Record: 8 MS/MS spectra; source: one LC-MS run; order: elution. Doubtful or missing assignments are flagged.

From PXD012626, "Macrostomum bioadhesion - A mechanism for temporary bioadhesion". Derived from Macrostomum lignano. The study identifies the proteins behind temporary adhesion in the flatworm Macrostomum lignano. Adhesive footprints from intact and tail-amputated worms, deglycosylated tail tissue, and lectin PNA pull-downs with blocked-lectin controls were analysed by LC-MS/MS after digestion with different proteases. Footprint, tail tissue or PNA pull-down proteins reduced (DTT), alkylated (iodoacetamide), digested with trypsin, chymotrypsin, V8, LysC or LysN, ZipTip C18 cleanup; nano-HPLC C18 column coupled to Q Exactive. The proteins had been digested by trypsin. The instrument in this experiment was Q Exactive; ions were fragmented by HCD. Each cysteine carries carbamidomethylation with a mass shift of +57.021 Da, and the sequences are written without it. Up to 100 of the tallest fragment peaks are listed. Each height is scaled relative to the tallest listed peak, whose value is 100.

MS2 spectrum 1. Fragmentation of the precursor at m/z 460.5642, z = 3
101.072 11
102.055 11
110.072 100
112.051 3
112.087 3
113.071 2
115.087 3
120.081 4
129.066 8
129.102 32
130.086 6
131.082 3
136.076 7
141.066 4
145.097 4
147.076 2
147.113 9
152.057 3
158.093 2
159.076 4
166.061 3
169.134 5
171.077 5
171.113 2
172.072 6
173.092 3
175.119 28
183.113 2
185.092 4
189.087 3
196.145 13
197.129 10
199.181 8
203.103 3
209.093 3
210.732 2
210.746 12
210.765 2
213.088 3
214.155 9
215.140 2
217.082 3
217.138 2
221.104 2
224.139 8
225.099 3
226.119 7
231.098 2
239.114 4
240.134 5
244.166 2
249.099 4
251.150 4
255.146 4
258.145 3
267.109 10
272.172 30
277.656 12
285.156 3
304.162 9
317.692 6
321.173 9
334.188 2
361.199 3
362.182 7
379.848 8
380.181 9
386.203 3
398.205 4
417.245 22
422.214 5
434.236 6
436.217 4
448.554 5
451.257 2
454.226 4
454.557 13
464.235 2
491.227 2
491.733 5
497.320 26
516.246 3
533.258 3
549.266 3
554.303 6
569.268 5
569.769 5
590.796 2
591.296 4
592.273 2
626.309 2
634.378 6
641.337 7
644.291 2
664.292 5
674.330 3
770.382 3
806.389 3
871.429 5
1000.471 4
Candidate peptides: {"QLHETESHLER as its M+1 isotope": "99%"}
Monoisotopic mass: 1377.6637 Da
Residues the ladder does not order: Q1-L2
Fragment ions: a1 at 101.072 | immonium E at 102.055 | immonium H at 110.072 | immonium R-NH3 at 112.087 | y1-NH3 at 158.093 | y1 at 175.119 | int. ES-CO at 189.087 | int. ET-CO at 203.103 | int. ET-H2O at 213.088 | a2 at 214.155 | int. ES at 217.082 | b2-H2O at 224.139 | int. SH at 225.099 | int. ET at 231.098 | int. HE-CO at 239.114 | int. HE-H2O at 249.099 | int. LH at 251.150 | int. HE at 267.109 | y4 2+ at 277.656 | y2 at 304.162 | y5 2+ at 321.173 | b3-H2O at 361.199 | b3-NH3 at 362.182 | y9 3+ at 379.848 | y9 3+ M+1 at 380.181 | y3 at 417.245 | y7 2+ at 436.217 | prec-H2O 3+ at 454.226 | prec-NH3 3+ at 454.557 | b4-NH3 at 491.227 | y8-H2O 2+ at 491.733 | y4 at 554.303 | y9 2+ at 569.268 | y9 2+ M+1 at 569.769 | b5-NH3 at 592.273 | y5 at 641.337 | y6 at 770.382 | y7 at 871.429 | y8 at 1000.471

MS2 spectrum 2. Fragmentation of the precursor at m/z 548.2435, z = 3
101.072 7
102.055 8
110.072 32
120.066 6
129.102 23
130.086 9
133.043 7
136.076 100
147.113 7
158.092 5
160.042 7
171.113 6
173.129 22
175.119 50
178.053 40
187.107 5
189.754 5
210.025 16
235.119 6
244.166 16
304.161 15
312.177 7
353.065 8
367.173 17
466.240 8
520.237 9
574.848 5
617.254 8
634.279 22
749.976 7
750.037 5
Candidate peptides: {"TQHVYESYNSEER as its M+1 isotope": "99%"}
Monoisotopic mass: 1640.7067 Da
Residues the ladder does not order: T1-H3, Y5-Y8, S10-E11
Fragment ions: immonium Q at 101.072 | immonium E at 102.055 | immonium H at 110.072 | immonium Y at 136.076 | y1-NH3 at 158.092 | y1 at 175.119 | y2 at 304.161 | b3 at 367.173 | b4 at 466.240 | y4 at 520.237 | y5-NH3 at 617.254 | y5 at 634.279

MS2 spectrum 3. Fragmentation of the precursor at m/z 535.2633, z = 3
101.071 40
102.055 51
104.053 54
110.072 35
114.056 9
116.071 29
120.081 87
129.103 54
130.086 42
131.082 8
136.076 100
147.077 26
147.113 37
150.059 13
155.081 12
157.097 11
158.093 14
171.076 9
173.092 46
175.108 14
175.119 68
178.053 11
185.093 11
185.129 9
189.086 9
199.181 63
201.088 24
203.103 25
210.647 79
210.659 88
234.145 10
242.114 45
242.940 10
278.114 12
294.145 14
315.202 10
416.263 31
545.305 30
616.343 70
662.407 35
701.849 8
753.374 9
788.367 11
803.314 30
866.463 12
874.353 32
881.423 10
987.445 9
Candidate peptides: {"AETDRDDALAELQR as its M+1 isotope": "99%"}
Monoisotopic mass: 1601.7645 Da
Residues the ladder does not order: A1-E2, T3-D7, L12-Q13
Fragment ions: immonium Q at 101.071 | immonium E at 102.055 | y1-NH3 at 158.093 | a2 at 173.092 | y1 at 175.119 | b2 at 201.088 | y3 at 416.263 | y4 at 545.305 | y5 at 616.343 | y12 2+ at 701.849 | b7 at 803.314 | b8 at 874.353 | b9 at 987.445

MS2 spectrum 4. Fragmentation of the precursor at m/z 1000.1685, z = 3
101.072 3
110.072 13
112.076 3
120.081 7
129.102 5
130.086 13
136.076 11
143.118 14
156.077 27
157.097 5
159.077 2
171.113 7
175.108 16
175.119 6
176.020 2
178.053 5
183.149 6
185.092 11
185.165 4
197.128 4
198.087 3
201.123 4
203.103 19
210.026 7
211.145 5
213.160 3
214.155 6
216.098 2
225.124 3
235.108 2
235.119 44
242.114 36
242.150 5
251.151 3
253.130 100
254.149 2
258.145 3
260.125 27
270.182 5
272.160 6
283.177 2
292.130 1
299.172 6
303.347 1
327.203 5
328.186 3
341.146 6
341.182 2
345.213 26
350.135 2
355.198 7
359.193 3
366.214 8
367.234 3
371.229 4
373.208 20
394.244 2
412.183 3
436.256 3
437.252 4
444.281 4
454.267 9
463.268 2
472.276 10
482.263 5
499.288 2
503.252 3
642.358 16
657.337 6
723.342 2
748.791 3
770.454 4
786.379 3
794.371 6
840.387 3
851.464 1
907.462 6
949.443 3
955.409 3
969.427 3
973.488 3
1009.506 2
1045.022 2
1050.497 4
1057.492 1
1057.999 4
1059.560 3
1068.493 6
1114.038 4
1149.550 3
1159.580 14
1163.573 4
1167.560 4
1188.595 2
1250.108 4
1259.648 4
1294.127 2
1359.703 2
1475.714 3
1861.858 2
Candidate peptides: {"QLGLSPDQAAAGVSN[Deamidated]LTDAESAMKPELQR": "60%", "QLGLSPDQAAAGVSNLTDAESAMKPELQR as its M+1 isotope": "25%", "QLGLSPDQ[Deamidated]AAAGVSNLTDAESAMKPELQR": "5%"}
A deamidated peptide is hard to tell from a heavier isotope of the unmodified one.
Fragment ions (top candidate): a1 at 101.072 | y1 at 175.119 | a2 at 214.155 | b2-NH3 at 225.124 | b2 at 242.150 | b3 at 299.172 | b4-H2O at 394.244 | b5-NH3 at 482.263 | b5 at 499.288 | y5 at 642.358 | y6 at 770.454 | y19 2+ at 1009.506 | y20 2+ at 1045.022 | y9 at 1059.560 | y10 at 1188.595 | y11 at 1259.648 | y25 2+ at 1294.127 | y13 at 1475.714

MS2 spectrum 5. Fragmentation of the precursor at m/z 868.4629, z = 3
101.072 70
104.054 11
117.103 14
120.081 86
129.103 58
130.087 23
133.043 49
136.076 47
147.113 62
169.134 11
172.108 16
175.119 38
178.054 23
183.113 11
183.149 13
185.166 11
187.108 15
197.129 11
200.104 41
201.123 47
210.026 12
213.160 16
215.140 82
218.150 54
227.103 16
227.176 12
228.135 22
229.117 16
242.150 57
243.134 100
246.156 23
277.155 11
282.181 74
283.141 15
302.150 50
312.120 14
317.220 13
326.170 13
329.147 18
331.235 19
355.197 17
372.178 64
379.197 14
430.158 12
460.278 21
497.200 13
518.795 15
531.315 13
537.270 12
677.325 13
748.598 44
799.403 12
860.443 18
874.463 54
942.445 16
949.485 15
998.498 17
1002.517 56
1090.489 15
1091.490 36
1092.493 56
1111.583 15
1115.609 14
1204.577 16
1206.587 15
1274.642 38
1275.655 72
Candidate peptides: {"IEELTSESALLQATLQSQQAELAK as its M+2 isotope": "90%"}
Monoisotopic mass: 2600.3545 Da
Organism: Macrostomum lignano
Residues the ladder does not order: I1-E2, L4-T14, S17-Q19
Fragment ions: immonium Q at 101.072 | y1-H2O at 129.103 | y1-NH3 at 130.087 | y1 at 147.113 | y2-NH3 at 201.123 | a2 at 215.140 | y2 at 218.150 | b2 at 243.134 | int. QAE at 329.147 | y3 at 331.235 | b3 at 372.178 | y4 at 460.278 | y5 at 531.315 | y8 at 874.463 | b9-H2O at 942.445 | y9 at 1002.517 | y10 at 1115.609

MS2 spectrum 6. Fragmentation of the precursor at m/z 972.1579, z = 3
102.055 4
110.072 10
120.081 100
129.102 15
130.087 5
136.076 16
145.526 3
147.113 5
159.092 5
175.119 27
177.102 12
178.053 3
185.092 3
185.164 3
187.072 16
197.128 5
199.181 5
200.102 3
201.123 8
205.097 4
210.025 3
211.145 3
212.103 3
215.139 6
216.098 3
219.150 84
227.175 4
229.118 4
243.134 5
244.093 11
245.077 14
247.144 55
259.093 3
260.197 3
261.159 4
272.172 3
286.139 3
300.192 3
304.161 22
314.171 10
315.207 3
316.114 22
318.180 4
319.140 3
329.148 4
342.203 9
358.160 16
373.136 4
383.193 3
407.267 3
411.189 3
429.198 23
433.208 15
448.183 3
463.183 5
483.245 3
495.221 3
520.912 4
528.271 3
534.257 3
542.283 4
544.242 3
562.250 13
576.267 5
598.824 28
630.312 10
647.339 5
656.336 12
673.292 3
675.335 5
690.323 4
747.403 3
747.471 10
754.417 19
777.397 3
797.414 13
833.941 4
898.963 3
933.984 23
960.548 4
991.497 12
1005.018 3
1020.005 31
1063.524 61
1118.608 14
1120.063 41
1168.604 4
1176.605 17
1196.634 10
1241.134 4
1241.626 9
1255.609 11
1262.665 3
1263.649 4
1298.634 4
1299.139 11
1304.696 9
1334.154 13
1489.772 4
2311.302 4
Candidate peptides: {"FVADELLSGDAELLEDAATRPLGPEER as its M+1 isotope": "99%"}
Monoisotopic mass: 2912.4403 Da
Residues the ladder does not order: F1-V2, A11-E12, L14-E15, A17-R20, P21-P24
Fragment ions: immonium E at 102.055 | immonium F at 120.081 | y1 at 175.119 | int. AD at 187.072 | int. LL-CO at 199.181 | int. LS at 201.123 | int. PL at 211.145 | int. EL-CO at 215.139 | a2 at 219.150 | int. LL at 227.175 | int. EL at 243.134 | int. GDA at 244.093 | int. DE at 245.077 | b2 at 247.144 | int. EE at 259.093 | int. VAD at 286.139 | y2 at 304.161 | int. AEL at 314.171 | int. ADE at 316.114 | b3 at 318.180 | int. DEL at 358.160 | int. GDAE at 373.136 | int. ADEL at 429.198 | b4 at 433.208 | a5 at 534.257 | b5-H2O at 544.242 | b5 at 562.250 | y11 2+ at 598.824 | a6 at 647.339 | y12 2+ at 656.336 | b6 at 675.335 | y14 2+ at 777.397 | y7 at 797.414 | y15 2+ at 833.941 | y17 2+ at 933.984 | y18 2+ at 991.497 | y19 2+ at 1020.005 | y20 2+ at 1063.524 | y21 2+ at 1120.063 | y22 2+ at 1176.605 | y11 at 1196.634 | b24 2+ at 1241.134 | b24 2+ M+1 at 1241.626 | y24 2+ at 1298.634 | y24 2+ M+1 at 1299.139 | y25 2+ at 1334.154

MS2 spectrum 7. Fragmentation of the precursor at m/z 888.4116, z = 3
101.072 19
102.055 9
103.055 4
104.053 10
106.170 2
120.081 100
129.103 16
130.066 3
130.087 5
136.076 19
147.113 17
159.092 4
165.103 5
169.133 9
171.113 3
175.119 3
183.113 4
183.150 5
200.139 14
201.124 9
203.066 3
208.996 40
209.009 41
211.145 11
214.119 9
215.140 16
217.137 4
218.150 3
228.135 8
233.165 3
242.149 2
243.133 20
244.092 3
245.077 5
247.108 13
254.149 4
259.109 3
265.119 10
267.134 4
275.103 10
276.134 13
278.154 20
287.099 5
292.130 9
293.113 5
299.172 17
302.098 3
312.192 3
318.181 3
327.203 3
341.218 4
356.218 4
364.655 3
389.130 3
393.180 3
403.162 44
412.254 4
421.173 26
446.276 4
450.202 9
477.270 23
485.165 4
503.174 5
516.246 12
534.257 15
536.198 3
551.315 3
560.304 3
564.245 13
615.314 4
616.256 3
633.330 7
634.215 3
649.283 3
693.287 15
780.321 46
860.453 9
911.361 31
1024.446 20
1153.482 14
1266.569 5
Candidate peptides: {"EYQLVNISDEGFLELMSENGDMK as its M+2 isotope": "99%"}
Monoisotopic mass: 2660.1986 Da
Organism: Macrostomum lignano
Residues the ladder does not order: E1-Y2, N6-I7, S8-F12
Fragment ions: immonium Q at 101.072 | a1 at 102.055 | immonium M at 104.053 | immonium F at 120.081 | y1-H2O at 129.103 | y1-NH3 at 130.087 | immonium Y at 136.076 | y1 at 147.113 | int. IS-H2O at 183.113 | int. NI-CO at 200.139 | int. IS at 201.124 | int. SD at 203.066 | int. VN at 214.119 | int. LE-CO at 215.140 | int. NI at 228.135 | int. QL at 242.149 | int. LE at 243.133 | int. EN at 244.092 | int. DE at 245.077 | a2 at 265.119 | b2-H2O at 275.103 | y2 at 278.154 | int. NGD at 287.099 | int. YQ at 292.130 | b2 at 293.113 | int. DEG at 302.098 | int. GFL at 318.181 | int. LVN at 327.203 | int. QLV at 341.218 | int. LEL at 356.218 | int. SDEG at 389.130 | y3 at 393.180 | b3-H2O at 403.162 | b3 at 421.173 | y4 at 450.202 | b4-H2O at 516.246 | b4 at 534.257 | y5 at 564.245 | b5-H2O at 615.314 | b5 at 633.330 | y6 at 693.287 | y7 at 780.321 | b7 at 860.453 | y8 at 911.361 | y9 at 1024.446 | y10 at 1153.482 | y11 at 1266.569

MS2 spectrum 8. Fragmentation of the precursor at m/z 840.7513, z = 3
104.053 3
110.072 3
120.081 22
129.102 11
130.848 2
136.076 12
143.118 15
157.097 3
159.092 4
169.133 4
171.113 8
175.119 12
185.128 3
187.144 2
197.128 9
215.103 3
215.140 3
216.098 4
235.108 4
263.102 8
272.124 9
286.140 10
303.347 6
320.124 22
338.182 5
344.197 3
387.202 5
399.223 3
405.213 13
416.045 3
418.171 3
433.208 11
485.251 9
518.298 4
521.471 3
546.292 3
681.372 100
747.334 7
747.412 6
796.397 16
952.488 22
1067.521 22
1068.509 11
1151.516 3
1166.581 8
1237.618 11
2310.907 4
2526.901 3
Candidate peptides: {"FDGILGMGYNTIAVDGVDPVFYR as its M+1 isotope": "99%"}
Monoisotopic mass: 2518.2202 Da
Residues the ladder does not order: F1-D2, G6-I12, G16-V17, P19-V20
Fragment ions: immonium M at 104.053 | immonium F at 120.081 | int. GV-CO at 129.102 | immonium Y at 136.076 | int. GI-CO at 143.118 | int. GV at 157.097 | int. PV-CO at 169.133 | int. GI at 171.113 | y1 at 175.119 | int. IA at 185.128 | int. TI-CO at 187.144 | int. PV at 197.128 | int. VD at 215.103 | int. TI at 215.140 | int. NT at 216.098 | a2 at 235.108 | b2 at 263.102 | int. VDG at 272.124 | int. DGI at 286.140 | b3 at 320.124 | y2 at 338.182 | int. PVF at 344.197 | int. DGIL at 399.223 | a4 at 405.213 | b4 at 433.208 | y3 at 485.251 | a5 at 518.298 | b5 at 546.292 | y5 at 681.372 | y6 at 796.397 | y8 at 952.488 | y9 at 1067.521 | b11-H2O at 1151.516 | y10 at 1166.581 | y11 at 1237.618